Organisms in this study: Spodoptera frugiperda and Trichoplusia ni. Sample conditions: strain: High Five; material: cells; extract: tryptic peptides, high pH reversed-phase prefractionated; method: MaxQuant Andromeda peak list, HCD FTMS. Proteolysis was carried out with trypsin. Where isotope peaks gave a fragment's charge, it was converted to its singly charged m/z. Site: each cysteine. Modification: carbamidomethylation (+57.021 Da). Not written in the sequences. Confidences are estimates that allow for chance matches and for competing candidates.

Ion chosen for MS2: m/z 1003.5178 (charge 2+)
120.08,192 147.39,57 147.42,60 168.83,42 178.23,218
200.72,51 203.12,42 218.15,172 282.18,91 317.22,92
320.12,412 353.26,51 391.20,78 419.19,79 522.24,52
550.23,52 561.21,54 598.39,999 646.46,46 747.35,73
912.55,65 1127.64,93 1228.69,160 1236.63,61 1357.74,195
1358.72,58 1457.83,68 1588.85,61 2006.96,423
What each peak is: immonium F (120.08); y(2) (218.15); internal IPA (282.18); y(3) (317.22); b(3) (320.12); a(4) (391.20); b(4) (419.19); y(6) (598.39); y(9) (912.55); y(11) (1127.64); y(12) (1228.69); y(13) (1357.74)
Peptide: GDFVMVETSQSNIPALVAK
Conf.: high
Modified residues: none; Monoisotopic mass: 2005.0190 Da; Mass error: +1.0 ppm; Cleavages seen: 9 of 18; Precursor neutral mass: 2005.021 Da; Order not shown by the fragments: G1-F3, M5-V6, S9-Q10, S11-I13, P14-L16, A18-K19